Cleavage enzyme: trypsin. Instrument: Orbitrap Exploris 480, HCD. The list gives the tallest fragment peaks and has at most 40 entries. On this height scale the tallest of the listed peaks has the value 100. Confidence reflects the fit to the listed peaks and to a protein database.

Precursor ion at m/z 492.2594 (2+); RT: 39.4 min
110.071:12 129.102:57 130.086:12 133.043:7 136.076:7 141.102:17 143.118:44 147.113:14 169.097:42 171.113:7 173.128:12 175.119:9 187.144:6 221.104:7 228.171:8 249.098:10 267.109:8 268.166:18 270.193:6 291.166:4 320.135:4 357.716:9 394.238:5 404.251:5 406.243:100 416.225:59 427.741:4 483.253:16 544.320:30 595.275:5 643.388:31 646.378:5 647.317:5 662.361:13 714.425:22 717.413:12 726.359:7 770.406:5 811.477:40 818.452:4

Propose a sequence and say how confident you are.
EHALELGSK
Posterior probability: 99%
Competing matches: none in contention

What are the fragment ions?
- y1-H2O, 129.102
- precursor-H2O++, 483.253
- y1, 147.113
- immonium H, 110.071
- y7, 717.413
- y1-NH3, 130.086
- b2-H2O, 249.098
- b2, 267.109
- y6, 646.378
- y4, 404.251
- b3-H2O, 320.135
- y8++, 427.741
- y3, 291.166

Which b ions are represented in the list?
b2.

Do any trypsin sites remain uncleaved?
No missed cleavages.

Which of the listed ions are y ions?
y1, y3, y4, y6, y7 and y8.